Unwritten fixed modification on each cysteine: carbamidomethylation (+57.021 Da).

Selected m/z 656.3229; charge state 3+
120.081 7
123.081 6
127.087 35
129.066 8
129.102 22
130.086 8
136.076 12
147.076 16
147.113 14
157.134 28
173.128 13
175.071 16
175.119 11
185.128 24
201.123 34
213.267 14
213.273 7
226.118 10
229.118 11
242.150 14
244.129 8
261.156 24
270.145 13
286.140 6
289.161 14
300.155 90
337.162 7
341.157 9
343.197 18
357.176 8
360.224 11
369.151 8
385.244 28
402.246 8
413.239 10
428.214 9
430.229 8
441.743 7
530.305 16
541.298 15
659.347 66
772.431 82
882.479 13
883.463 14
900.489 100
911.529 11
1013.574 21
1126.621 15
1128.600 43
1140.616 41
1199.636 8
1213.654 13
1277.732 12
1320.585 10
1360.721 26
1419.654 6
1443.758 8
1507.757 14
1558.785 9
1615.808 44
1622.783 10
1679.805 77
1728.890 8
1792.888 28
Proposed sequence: SSLGDM[+15.9949]FSPIRDDAVVNK [99%]
Mass error: +0.1 ppm; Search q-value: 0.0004; Protein: Protein NEDD1 (NEDD1, Q8NHV4); Neutral mass: 1965.947 Da; Stretches of unproven order: P9-V15
Assignments:
y(1) 147.113
y(2) 261.156
y(3) 360.224
y(10) 1126.621
y(11) 1213.654
y(12) 1360.721
y(13) 1507.757
y(14) 1622.783
y(15) 1679.805
y(16) 1792.888
b(2) 175.071
y(1)-H2O 129.102
y(1)-NH3 130.086
y(2)-NH3 244.129
y(3)-NH3 343.197
y(13)-CH4SO 1443.758
y(14)-CH4SO 1558.785
y(15)-CH4SO 1615.808
y(16)-CH4SO 1728.890
b(3)-H2O 270.145
a(2) 147.076
LGD internal 286.140
immonium F 120.081

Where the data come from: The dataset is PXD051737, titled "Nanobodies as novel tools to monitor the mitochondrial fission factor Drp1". Sample from Homo sapiens. Sample details: strain: U2OS; material: cell lysate pull-down (bound fraction); extract: nanotrap immunoprecipitation. Digestion protease: trypsin. The instrument in this experiment was Q Exactive HF. Fragment m/z values are singly charged equivalents where a charge could be assigned, and as recorded otherwise.